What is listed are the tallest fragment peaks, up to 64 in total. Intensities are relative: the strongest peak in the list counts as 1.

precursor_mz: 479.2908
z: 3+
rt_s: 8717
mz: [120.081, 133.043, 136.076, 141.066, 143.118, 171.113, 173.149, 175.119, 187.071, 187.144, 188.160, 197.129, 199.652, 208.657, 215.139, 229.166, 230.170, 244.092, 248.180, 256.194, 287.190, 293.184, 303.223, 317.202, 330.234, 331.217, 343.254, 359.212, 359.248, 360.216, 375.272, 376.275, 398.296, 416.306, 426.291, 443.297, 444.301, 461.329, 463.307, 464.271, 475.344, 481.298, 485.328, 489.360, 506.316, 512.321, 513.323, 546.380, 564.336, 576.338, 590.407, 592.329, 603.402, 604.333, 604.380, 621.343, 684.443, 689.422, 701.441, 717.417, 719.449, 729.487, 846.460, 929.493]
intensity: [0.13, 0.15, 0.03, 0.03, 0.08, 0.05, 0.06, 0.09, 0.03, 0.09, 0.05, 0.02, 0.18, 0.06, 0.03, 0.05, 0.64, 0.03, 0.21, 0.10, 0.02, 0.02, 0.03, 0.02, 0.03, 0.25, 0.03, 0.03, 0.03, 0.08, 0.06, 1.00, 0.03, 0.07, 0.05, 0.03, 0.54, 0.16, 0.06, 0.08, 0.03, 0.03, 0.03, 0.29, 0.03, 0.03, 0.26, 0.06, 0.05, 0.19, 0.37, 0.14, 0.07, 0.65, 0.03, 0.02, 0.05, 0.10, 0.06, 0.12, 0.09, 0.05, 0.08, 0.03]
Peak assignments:
376.275,y(1)
489.360,y(2)
590.407,y(3)
719.449,y(4)
331.217,b(1)
444.301,b(2)
604.333,b(3)
717.417,b(4)
846.460,b(5)
359.248,y(1)-NH3
287.190,y(3)-NH3(2+)
701.441,y(4)-H2O
426.291,b(2)-H2O
929.493,b(6)-H2O
303.223,a(1)
416.306,a(2)
576.338,a(3)
689.422,a(4)
187.144,int. TI-CO
197.129,int. TI-H2O
215.139,int. TI
133.043,imm. C(cam)
230.170,intact tag
First choice: [TMT6plex]-TIC[Carbamidomethyl]IETIK[TMT6plex]
Match probability: 99%
Mods: a TMT 6/10/11-plex tag on the N-terminus, carbamidomethylation on C3 and a TMT 6/10/11-plex tag on K8; Elemental formula: C58[13C]8H116N12[15N]2O18S; Calculated monoisotopic mass: 1434.8522 Da; Mass error: -1.1 ppm; Stretches of unproven order: none

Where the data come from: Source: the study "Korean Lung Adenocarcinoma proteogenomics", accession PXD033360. The sample was prepared from Homo sapiens. Enzyme used for proteolysis: trypsin. The mass spectrometer used was Q Exactive, with HCD as the fragmentation method.